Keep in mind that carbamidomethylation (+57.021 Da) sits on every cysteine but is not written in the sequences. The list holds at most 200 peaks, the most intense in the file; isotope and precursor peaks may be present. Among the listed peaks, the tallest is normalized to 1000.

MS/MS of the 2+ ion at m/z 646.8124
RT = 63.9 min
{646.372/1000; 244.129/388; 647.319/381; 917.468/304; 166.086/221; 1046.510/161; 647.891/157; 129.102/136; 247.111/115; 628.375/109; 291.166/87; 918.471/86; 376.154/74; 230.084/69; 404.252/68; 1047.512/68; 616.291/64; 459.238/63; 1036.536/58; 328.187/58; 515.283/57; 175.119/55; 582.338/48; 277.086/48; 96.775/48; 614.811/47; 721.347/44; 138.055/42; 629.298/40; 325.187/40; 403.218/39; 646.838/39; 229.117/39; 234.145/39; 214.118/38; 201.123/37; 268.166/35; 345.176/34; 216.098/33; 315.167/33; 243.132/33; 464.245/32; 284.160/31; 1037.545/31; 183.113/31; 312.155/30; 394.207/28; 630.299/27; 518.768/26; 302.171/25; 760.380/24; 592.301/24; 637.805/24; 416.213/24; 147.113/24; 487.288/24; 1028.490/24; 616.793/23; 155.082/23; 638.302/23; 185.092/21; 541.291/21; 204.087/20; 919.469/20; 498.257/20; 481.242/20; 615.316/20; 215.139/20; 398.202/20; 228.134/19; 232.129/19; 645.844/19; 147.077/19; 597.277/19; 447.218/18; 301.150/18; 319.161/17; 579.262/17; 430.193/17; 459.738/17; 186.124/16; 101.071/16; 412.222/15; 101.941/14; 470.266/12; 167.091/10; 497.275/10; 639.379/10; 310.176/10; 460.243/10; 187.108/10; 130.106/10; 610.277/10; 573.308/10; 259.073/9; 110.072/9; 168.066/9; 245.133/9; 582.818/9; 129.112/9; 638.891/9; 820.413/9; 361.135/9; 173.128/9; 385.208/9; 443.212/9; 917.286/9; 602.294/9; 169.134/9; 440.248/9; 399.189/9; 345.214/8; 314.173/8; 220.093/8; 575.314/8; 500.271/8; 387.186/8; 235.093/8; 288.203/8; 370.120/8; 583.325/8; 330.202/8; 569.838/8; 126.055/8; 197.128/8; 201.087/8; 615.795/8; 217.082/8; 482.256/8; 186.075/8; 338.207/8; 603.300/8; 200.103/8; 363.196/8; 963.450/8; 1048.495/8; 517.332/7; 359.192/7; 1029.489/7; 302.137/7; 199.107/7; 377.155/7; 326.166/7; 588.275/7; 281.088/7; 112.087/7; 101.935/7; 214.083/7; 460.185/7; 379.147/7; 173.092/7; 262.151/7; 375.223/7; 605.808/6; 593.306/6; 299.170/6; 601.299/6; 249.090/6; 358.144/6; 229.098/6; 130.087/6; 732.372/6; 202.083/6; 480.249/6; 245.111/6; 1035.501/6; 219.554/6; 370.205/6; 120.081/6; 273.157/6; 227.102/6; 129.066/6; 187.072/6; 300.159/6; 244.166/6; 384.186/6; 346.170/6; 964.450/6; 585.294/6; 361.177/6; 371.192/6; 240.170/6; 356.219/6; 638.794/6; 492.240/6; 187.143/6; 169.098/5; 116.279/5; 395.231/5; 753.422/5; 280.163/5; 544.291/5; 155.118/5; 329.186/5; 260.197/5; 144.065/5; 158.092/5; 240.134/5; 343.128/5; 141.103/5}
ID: VM[Oxidation]EPVEQTTSR - near certain
Molecular formula: C52H89N15O21S
Termini: one end was not made by the enzyme
Order taken from the database: none
Annotation: 101.071 Q immonium | 112.087 R-NH3 immonium | 129.112 R immonium | 158.092 y1-NH3 | 175.119 y1 | 183.113 b2-CH4SO | 229.098 b2-H2O | 247.111 b2 | 262.151 y2 | 312.155 b3-CH4SO | 346.170 y3-NH3 | 358.144 b3-H2O | 361.177 y6++ | 363.196 y3 | 376.154 b3 | 377.155 b3 13C | 447.218 y4-NH3 | 459.238 y8++ | 459.738 y8++ 13C | 460.243 y8++ 13C2 | 464.245 y4 | 588.275 y10-H2O++ | 592.301 y5 | 593.306 y5 13C | 597.277 y10++ | 614.811 precursor-CH4SO++ | 615.316 precursor-CH4SO++ 13C | 637.805 precursor-H2O++ | 638.302 precursor-H2O++ 13C | 721.347 y6 | 820.413 y7 | 917.468 y8 | 918.471 y8 13C | 919.469 y8 13C2 | 1046.510 y9 | 1047.512 y9 13C

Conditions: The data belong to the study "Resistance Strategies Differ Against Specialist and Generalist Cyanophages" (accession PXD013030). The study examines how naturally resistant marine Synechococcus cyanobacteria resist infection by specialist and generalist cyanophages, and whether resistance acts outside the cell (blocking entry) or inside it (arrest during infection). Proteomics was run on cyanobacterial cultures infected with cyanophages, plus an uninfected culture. Recorded for this sample: organism: Synechococcus; treatment: cyanophage infection. Protease used: trypsin. Run on Q Exactive, fragmented with HCD.